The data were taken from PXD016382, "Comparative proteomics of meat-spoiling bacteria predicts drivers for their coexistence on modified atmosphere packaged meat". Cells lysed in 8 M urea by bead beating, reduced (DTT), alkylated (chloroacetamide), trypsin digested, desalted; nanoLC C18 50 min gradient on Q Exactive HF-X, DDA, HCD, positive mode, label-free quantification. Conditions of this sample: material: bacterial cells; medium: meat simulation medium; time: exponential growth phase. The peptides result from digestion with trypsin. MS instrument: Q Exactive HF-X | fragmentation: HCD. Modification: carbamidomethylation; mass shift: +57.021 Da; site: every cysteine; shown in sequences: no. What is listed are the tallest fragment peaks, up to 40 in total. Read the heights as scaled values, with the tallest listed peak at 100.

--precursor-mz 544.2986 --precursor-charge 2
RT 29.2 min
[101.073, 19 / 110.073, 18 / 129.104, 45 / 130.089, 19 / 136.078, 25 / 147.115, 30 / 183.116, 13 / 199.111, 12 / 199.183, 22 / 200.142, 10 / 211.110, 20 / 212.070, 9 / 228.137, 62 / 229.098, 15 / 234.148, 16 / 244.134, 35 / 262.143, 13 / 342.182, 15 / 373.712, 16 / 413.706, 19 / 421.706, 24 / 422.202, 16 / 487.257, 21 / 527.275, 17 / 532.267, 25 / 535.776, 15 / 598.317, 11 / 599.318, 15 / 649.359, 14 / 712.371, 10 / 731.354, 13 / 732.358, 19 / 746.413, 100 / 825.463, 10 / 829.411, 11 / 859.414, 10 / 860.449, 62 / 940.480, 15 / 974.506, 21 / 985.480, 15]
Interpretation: INNPSNTLSK
Est. probability: 0.99
Modifications: none
Theoretical neutral mass: 1086.5669 Da
Mass error: +14.4 ppm
Intensity explained: 44%
Source protein: MDR family MFS transporter (RAK27_03390, A0AAW9K1N7)
Location: 425-434
Organism: Carnobacterium maltaromaticum
Measured neutral mass: 1086.583 Da
Residues whose order the peaks leave open: S5-L8
Peak identities: 129.104 y1-H2O; 130.089 y1-NH3; 147.115 y1; 200.142 a2; 211.110 b2-NH3; 228.137 b2; 229.098 NN internal; 234.148 y2; 342.182 b3; 373.712 y7^2+; 649.359 y6; 746.413 y7; 974.506 y9